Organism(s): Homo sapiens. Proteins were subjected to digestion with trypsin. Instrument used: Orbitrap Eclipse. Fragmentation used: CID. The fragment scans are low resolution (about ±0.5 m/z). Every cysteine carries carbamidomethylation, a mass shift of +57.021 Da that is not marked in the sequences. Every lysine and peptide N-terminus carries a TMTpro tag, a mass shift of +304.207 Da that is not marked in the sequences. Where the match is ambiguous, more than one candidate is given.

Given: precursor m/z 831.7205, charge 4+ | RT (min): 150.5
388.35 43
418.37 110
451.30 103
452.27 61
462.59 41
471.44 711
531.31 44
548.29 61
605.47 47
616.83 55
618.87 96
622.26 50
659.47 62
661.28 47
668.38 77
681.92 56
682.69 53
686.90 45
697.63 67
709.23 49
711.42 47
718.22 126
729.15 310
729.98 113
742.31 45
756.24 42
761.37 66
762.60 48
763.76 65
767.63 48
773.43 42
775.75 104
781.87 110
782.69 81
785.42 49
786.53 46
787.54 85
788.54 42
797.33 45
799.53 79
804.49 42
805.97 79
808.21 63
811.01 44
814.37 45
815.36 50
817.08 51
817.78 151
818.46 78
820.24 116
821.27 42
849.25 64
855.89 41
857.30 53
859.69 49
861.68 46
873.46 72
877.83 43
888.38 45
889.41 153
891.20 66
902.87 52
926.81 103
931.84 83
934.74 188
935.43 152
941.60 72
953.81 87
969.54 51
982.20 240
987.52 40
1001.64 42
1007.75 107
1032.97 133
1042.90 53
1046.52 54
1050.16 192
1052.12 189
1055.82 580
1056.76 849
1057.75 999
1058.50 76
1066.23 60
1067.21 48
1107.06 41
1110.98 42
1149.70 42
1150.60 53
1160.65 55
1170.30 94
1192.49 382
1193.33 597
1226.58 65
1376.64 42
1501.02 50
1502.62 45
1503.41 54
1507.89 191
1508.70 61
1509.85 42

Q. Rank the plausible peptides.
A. LLQTIGKGEFGDVMLGDYRGNK, almost certain, 99%

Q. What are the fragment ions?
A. 418.37 b1, 451.30 y1, 471.44 y5²⁺, 531.31 b2, 659.47 b3, 729.15 y10²⁺, 817.78 y17³⁺, 889.41 y19³⁺, 931.84 y20³⁺, 934.74 b12²⁺, 941.60 y5, 1056.76 y6, 1192.49 b17²⁺